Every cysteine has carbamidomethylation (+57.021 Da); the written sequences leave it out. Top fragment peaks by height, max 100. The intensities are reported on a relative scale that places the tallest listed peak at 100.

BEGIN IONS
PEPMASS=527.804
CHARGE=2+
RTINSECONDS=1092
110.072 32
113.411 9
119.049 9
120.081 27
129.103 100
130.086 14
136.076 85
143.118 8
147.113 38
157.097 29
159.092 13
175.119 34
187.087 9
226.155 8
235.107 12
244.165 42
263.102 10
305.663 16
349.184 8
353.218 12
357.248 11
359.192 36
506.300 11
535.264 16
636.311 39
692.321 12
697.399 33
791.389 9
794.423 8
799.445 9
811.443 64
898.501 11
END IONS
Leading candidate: (carb)-IVLRGDNPK
Est. probability: 90%
Mods: carbamylation on the N-terminus
Molecular formula: C45H79N15O14
Calculated mass: 1053.5931 Da
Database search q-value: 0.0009
Observed mass: 1053.593 Da
Labelled peaks:
129.10 a1
130.09 y1-NH3
147.11 y1
157.10 b1
226.16 y2-H2O
244.17 y2
697.40 b6
794.42 b7-NH3
799.45 y7
811.44 b7

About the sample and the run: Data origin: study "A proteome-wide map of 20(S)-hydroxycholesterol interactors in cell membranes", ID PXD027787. Species of origin: Mus musculus. Digestion protease: trypsin. Fragmentation | HCD.